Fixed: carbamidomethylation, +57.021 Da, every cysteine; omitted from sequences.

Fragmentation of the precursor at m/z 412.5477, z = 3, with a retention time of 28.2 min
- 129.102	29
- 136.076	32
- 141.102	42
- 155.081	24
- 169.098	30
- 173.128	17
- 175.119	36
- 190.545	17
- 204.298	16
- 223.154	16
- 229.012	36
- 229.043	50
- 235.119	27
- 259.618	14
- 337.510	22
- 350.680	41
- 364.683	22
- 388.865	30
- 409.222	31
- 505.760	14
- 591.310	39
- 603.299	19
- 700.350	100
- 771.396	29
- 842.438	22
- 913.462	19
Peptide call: APGPAAAPGHSFR
Chance of being right: 99%
Modified residues: none
Molecular formula: C55H82N18O15
Explained intensity: 55%
Cleavages seen: 9 of 12
Species: Homo sapiens
Neutral mass: 1234.621 Da
Annotated peaks: y6+ at 700.350, a2+ at 141.102, y6++ at 350.680, y1+ at 175.119, y3+ at 409.222, b2+ at 169.098, y7+ at 771.396, internal PG at 155.081, y10+++ at 337.510, y8+ at 842.438, y5+ at 603.299, y9+ at 913.462, y10++ at 505.760

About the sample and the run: The sample was sourced from Homo sapiens. Recorded for this sample: material: frontal cortex; clinical group: Alzheimer's disease. Protease for the digest: trypsin. Instrument: Orbitrap Eclipse, HCD.